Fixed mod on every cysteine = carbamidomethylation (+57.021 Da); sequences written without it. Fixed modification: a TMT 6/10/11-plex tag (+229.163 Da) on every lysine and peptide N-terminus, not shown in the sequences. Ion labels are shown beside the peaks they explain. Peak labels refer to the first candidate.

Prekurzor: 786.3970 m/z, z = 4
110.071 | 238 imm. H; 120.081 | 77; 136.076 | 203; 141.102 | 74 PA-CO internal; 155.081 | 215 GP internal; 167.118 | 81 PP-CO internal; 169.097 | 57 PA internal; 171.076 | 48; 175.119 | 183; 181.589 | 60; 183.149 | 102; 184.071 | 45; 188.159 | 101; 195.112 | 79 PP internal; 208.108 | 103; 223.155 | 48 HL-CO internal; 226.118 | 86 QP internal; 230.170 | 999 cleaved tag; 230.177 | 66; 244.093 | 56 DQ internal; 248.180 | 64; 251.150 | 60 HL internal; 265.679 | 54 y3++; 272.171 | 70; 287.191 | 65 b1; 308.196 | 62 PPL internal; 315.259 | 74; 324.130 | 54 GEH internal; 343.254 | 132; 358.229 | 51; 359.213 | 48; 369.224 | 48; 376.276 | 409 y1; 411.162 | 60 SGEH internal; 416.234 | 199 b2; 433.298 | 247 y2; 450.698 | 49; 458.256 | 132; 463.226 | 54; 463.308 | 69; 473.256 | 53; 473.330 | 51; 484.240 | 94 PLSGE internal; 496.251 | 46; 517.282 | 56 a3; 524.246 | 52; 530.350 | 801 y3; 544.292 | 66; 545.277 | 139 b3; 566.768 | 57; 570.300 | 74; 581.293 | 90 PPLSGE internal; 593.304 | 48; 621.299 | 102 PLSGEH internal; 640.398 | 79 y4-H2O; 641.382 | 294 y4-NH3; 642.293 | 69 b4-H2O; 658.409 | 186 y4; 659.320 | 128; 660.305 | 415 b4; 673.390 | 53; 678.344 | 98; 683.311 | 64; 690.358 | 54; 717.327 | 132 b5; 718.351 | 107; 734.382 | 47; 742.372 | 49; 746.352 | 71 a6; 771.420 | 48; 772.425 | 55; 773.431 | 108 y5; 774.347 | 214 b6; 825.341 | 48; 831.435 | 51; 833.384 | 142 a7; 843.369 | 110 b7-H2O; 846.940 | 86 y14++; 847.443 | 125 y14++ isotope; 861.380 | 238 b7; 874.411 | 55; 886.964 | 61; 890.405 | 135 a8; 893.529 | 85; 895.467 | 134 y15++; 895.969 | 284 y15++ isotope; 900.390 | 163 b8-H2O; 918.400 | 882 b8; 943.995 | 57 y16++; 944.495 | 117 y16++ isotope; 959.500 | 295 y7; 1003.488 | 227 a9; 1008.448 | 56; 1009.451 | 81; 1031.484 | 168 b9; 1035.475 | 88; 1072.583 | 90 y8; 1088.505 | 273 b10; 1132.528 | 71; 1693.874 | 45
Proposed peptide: GEEDGGSGIGPAPPPLSGEHLGEDQPGK
Certainty: firm
Elemental formula: C129[13C]8H214N34[15N]2O48
Monoisotopic mass: 3141.5620 Da
Bonds covered: 20 of 27
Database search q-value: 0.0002
Stretches of unproven order: P11-A12, P15-H20, G22-E23

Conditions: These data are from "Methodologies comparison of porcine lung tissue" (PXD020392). Organism of origin: Sus scrofa domesticus. Recorded for this sample: material: lung tissue; tmt mix: control and hydrogen sulfide inhalation lung samples; fraction: fraction 4. The sample was digested using trypsin. How were the spectra acquired? On Orbitrap Fusion Lumos, using HCD.